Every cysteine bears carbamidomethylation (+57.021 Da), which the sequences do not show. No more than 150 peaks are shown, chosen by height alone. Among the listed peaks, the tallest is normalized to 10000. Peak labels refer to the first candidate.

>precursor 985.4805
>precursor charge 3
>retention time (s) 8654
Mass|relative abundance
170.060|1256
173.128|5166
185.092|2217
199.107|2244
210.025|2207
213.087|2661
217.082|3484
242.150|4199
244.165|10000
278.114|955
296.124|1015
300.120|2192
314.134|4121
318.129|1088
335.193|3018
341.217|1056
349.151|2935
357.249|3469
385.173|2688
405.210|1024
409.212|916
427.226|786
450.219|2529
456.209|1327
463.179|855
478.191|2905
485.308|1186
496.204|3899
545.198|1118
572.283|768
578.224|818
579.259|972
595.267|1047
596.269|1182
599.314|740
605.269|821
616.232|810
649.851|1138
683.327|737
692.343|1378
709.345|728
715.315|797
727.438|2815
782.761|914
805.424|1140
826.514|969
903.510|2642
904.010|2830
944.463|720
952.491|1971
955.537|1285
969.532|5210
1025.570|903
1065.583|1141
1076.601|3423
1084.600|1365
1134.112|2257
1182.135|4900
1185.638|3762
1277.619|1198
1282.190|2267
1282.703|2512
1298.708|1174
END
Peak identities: 244.165 [y2 +PK] | 357.249 [y3 +L] | 485.308 [y4 +Q] | 727.438 [y6 +EL] | 955.537 [y8 +EV] | 1084.600 [y9 +E] | 1185.638 [y10 +T] | 217.082 [b2 +TD] | 318.129 [b3 +T] | 300.120 [b3-H2O] | 463.179 [b4-H2O]
Ranking:
1. TDTYNWLLCPTGVTM[Oxidation]TEEVELQLPK	strong
Modified residues: oxidation on M15; Molecular formula: C130H204N30O44S2; Theoretical neutral mass: 2953.4089 Da; Cleavages seen: 9 of 24; Taxon: Salmo salar; Measured neutral mass: 2953.420 Da

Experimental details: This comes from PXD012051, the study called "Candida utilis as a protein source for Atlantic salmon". Organism: Salmo salar. Sample details: material: blood plasma. Enzymatic digestion was performed using trypsin. What were the spectra measured on? Q Exactive.